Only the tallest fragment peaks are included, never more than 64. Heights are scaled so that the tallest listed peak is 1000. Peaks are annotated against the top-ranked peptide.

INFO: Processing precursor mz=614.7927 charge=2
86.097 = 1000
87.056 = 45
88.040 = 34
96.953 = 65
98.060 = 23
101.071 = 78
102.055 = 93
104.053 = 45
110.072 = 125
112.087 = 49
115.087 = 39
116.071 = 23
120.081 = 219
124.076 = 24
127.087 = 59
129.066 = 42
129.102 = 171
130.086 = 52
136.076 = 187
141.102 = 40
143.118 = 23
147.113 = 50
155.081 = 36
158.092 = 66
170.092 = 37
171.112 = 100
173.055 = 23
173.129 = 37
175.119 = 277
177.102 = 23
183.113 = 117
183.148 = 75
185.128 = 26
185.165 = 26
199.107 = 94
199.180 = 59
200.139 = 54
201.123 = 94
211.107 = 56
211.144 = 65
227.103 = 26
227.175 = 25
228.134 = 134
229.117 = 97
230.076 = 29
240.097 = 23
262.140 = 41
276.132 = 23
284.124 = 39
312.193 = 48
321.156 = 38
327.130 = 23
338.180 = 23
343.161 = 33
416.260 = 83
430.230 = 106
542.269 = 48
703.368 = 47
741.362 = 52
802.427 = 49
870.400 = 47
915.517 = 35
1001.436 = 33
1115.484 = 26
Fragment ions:
- y1 +R, 175.119
- y2 +Y, 338.180
- y4 +GF, 542.269
- y6 +QA, 741.362
- y7 +E, 870.400
- y8 +M, 1001.436
- y9 +N, 1115.484
- b2 +IN, 228.134
- y1-NH3, 158.092
- y2-NH3, 321.156
- b2-NH3, 211.107
- a2, 200.139
- internal AG, 129.066
- internal AGF, 276.132
- Imm-L/I, 86.097
- Imm-N, 87.056
- Imm-Q, 101.071
- Imm-E, 102.055
- Imm-M, 104.053
- Imm-R-NH3, 112.087
- Imm-F, 120.081
- Imm-Y, 136.076
Likeliest peptide: INMEQAGFYR (0.99)
Modified residues: none
Molecular formula: C54H81N15O16S
Monoisotopic mass: 1227.5706 Da
Error: +0.2 ppm
Matched intensity: 54%
Bonds covered: 7 of 9
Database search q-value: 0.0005
Order not shown by the fragments: Q5-A6, G7-F8

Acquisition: Protease for the digest: trypsin. The experiment used HCD for fragmentation.